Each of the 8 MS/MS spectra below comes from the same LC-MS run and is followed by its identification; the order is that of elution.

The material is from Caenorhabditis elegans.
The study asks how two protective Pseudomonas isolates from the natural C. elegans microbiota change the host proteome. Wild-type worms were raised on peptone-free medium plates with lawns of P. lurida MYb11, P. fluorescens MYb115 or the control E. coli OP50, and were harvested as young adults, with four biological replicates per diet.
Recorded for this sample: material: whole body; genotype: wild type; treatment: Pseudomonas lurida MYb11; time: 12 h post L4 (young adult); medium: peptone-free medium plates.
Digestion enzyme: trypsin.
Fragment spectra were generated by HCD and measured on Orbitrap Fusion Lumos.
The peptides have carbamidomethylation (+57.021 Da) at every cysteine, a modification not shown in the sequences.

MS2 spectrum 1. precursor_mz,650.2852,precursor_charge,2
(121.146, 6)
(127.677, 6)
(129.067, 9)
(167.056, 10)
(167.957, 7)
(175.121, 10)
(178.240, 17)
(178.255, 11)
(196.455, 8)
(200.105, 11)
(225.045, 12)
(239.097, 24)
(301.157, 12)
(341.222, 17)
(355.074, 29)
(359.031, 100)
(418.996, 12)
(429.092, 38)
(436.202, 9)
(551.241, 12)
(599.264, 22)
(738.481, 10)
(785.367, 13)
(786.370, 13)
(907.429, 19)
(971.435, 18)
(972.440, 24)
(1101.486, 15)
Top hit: AGAEGESVYM[Oxidation]NR (confidence 99%)
Annotated peaks: 175.121 y1, 436.202 y3, 599.264 y4, 785.367 y6, 971.435 y8, 129.067 b2, 200.105 b3, 786.370 y6 isotope

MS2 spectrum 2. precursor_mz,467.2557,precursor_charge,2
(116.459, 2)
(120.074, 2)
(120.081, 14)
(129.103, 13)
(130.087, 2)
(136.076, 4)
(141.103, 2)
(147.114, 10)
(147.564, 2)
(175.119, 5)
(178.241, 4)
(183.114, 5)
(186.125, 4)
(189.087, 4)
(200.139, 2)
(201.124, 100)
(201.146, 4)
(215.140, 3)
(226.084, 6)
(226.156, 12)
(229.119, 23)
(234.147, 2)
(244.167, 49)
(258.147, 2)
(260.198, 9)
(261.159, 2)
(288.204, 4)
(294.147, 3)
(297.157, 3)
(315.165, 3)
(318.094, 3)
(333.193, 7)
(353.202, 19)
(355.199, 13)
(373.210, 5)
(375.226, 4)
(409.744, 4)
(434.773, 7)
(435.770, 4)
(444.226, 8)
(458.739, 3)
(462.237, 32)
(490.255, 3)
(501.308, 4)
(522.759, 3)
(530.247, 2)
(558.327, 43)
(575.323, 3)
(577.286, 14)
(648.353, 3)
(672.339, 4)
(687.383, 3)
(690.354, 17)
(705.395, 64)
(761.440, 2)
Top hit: DLFGKEPK (confidence 99%)
Annotated peaks: 147.114 y1, 244.167 y2, 373.210 y3, 501.308 y4, 558.327 y5, 705.395 y6, 353.202 y6 2+, 409.744 y7 2+, 229.119 b2, 690.354 b6, 129.103 y1-H2O, 130.087 y1-NH3, 226.156 y2-H2O, 355.199 y3-H2O, 687.383 y6-H2O, 672.339 b6-H2O, 201.124 a2, 186.125 int GK, 258.147 int KE, 261.159 int LF, 333.193 int FGK, 462.237 int FGKE, 120.081 Imm-F

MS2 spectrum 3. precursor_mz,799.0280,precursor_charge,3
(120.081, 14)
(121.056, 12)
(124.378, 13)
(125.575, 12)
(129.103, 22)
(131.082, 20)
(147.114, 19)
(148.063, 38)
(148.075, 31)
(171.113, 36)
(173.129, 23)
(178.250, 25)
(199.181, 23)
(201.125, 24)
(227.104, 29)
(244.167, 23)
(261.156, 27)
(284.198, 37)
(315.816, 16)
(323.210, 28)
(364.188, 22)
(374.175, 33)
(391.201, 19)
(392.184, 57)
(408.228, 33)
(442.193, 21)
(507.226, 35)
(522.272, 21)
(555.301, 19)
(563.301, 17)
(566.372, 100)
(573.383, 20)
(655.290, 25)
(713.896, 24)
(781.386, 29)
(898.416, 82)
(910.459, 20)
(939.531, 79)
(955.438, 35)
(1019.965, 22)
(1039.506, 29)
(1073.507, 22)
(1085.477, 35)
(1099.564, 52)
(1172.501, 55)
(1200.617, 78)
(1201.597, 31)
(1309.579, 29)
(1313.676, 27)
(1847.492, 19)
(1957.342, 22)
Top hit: GTPTENPIEFHSTCVAFCAEK (confidence 90%)
Annotated peaks: 147.114 y1, 507.226 y4, 1085.477 y9, 1309.579 y11, 655.290 y11 2+, 898.416 y15 2+, 955.438 y16 2+, 1019.965 y17 2+, 129.103 y1-H2O, 131.082 a2, 442.193 int PTEN, 120.081 Imm-F

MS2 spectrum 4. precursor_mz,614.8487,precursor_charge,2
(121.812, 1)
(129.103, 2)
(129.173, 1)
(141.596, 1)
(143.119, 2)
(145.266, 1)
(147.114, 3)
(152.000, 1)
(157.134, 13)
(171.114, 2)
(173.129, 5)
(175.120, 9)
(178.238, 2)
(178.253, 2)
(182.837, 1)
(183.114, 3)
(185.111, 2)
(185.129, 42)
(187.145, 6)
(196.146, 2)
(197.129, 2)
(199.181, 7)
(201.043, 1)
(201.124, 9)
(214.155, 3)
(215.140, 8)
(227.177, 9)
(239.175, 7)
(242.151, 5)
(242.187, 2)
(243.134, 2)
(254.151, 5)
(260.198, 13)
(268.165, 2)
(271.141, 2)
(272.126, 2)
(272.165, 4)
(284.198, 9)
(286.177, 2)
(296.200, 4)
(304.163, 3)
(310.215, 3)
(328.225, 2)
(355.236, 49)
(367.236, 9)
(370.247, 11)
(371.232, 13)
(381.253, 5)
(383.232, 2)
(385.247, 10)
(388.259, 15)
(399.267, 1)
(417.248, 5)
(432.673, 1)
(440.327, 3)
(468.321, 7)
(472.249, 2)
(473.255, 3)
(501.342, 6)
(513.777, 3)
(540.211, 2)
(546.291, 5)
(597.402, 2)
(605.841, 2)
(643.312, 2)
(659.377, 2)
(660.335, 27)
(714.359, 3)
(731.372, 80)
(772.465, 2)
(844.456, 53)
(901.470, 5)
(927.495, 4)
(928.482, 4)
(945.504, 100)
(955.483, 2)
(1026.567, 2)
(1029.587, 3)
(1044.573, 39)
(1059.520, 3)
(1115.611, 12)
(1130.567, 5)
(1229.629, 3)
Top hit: LAVTLANELER (confidence 99%)
Annotated peaks: 175.120 y1, 304.163 y2, 417.248 y3, 546.291 y4, 660.335 y5, 731.372 y6, 844.456 y7, 945.504 y8, 473.255 y8 2+, 1044.573 y9, 1115.611 y10, 185.129 b2, 284.198 b3, 385.247 b4, 643.312 y5-NH3, 927.495 y8-H2O, 928.482 y8-NH3, 1026.567 y9-H2O, 367.236 b4-H2O, 157.134 a2, 605.841 prec-H2O 2+, 143.119 int AV-CO, 171.114 int AV, 173.129 int VT-CO, 183.114 int VT-H2O, 187.145 int TL-CO, 197.129 int TL-H2O, 201.124 int VT, 215.140 int TL, 243.134 int EL, 268.165 int TLA-H2O, 286.177 int TLA

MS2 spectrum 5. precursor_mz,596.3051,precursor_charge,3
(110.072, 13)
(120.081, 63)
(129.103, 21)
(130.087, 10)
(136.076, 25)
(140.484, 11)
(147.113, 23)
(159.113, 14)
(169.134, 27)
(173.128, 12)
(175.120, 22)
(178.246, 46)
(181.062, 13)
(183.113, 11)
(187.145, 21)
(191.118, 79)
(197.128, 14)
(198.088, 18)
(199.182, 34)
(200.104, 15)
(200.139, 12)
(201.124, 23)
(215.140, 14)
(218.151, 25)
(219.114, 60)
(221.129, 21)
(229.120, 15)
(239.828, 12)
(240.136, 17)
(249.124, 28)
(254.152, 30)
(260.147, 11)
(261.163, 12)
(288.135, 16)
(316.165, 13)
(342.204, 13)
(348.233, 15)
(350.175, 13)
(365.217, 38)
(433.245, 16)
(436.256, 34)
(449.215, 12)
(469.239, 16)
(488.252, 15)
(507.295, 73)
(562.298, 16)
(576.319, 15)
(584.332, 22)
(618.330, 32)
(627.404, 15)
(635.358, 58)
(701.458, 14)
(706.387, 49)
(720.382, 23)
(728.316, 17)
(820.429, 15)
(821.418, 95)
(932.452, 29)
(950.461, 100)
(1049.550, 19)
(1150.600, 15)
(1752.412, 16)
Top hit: AFITFGTVEDAQAAFAK (confidence 99%)
Annotated peaks: 147.113 y1, 218.151 y2, 365.217 y3, 183.113 y3 2+, 436.256 y4, 507.295 y5, 254.152 y5 2+, 635.358 y6, 706.387 y7, 821.418 y8, 950.461 y9, 219.114 b2, 433.245 b4, 129.103 y1-H2O, 130.087 y1-NH3, 200.139 y2-H2O, 201.124 y2-NH3, 618.330 y6-NH3, 932.452 y9-H2O, 562.298 b5-H2O, 720.382 b7-H2O, 191.118 a2, 187.145 int IT-CO, 197.128 int IT-H2O, 200.104 int AQ, 215.140 int IT, 221.129 int TF-CO, 229.120 int VE, 249.124 int TF, 261.163 int FI, 120.081 Imm-F

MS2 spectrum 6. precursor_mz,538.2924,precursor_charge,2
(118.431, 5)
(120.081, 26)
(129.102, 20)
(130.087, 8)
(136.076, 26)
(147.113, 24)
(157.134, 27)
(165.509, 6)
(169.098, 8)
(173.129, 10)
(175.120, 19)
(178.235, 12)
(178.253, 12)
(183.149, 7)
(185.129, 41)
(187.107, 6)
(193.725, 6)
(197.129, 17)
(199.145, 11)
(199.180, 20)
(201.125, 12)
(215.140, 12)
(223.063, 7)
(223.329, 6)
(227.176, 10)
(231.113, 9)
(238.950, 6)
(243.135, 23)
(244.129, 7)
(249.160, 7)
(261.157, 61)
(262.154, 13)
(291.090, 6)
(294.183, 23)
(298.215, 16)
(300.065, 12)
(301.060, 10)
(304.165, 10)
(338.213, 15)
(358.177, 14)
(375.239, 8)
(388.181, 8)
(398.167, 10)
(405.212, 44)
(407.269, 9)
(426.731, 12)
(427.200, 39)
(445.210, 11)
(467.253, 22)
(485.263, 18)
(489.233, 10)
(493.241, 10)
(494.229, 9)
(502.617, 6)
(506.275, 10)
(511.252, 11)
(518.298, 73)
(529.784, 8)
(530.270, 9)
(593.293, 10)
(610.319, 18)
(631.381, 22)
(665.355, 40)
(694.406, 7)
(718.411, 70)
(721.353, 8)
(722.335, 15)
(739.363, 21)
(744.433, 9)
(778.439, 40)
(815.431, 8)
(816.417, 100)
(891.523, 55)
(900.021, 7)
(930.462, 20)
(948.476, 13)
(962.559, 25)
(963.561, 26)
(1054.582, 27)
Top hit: [Gln->pyro-Glu]-QFVSLITER (confidence 99%)
Annotated peaks: 175.120 y1, 304.165 y2, 405.212 y3, 518.298 y4, 631.381 y5, 718.411 y6, 358.177 b3, 445.210 b4, 388.181 y3-NH3, 427.200 b4-H2O, 231.113 a2, 529.784 prec-NH3 2+, 120.081 Imm-F

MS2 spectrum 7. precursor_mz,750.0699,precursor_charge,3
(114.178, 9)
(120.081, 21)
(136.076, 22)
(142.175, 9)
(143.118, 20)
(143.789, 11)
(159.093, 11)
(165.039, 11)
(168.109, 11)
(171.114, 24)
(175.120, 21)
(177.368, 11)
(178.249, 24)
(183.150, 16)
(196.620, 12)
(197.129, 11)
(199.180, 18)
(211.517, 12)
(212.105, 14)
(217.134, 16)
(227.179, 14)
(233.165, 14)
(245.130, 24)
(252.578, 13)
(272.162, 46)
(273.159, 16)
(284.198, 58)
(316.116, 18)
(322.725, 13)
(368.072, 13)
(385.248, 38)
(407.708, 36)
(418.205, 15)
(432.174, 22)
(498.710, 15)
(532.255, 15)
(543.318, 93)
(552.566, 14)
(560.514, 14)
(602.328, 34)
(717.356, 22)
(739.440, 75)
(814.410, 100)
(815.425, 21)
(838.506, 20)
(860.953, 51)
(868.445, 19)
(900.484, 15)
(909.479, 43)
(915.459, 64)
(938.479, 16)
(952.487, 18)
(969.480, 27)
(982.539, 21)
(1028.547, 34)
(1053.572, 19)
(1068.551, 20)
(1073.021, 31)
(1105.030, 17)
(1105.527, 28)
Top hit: GILFPPPGDVNLLTPDAIENR (confidence 99%)
Annotated peaks: 175.120 y1, 418.205 y3, 602.328 y5, 717.356 y6, 814.410 y7, 407.708 y7 2+, 915.459 y8, 1028.547 y9, 860.953 y16 2+, 909.479 y17 2+, 171.114 b2, 284.198 b3, 143.118 a2, 120.081 Imm-F

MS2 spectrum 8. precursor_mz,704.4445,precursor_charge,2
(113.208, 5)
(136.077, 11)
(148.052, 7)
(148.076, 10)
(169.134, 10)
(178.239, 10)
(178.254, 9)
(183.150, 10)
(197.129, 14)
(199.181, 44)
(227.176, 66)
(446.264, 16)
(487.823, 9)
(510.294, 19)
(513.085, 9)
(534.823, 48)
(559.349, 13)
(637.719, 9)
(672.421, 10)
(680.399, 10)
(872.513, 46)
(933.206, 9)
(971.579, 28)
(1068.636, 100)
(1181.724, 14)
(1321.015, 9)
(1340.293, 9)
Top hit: LILPVAELLGIEK (confidence 99%)
Annotated peaks: 446.264 y4, 559.349 y5, 872.513 y8, 971.579 y9, 1068.636 y10, 534.823 y10 2+, 1181.724 y11, 227.176 b2, 199.181 a2, 169.134 int PV-CO, 197.129 int PV, 510.294 int PVAEL